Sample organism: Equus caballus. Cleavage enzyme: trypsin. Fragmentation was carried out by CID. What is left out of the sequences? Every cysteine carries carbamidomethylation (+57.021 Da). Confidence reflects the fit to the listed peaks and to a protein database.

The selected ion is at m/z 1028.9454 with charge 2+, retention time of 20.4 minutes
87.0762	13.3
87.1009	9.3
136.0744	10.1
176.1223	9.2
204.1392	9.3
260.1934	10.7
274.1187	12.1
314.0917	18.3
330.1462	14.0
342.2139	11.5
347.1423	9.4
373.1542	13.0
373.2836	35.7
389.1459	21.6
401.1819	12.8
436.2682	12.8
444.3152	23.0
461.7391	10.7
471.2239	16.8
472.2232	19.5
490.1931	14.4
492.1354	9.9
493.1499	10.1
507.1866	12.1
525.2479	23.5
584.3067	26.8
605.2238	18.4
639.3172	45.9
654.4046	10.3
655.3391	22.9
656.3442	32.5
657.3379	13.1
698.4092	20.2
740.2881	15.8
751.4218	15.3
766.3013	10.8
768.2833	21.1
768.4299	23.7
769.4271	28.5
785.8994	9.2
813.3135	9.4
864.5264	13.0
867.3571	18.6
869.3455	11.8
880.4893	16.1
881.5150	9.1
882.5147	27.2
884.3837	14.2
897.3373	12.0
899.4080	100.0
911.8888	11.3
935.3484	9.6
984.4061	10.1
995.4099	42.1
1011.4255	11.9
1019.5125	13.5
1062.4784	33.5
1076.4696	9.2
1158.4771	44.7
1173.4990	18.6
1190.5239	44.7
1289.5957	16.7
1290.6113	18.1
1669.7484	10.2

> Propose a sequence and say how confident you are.
ICDTDYVQYPNYCAFK - 0.99

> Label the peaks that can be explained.
525.2479 = y4 | 899.4080 = y7 | 1062.4784 = y8 | 1190.5239 = y9 | 1289.5957 = y10 | 274.1187 = b2 | 389.1459 = b3 | 490.1931 = b4 | 605.2238 = b5 | 768.2833 = b6 | 867.3571 = b7 | 995.4099 = b8 | 1158.4771 = b9 | 1173.4990 = y9-NH3 | 740.2881 = a6 | 492.1354 = internal CDTD | 136.0744 = immonium Y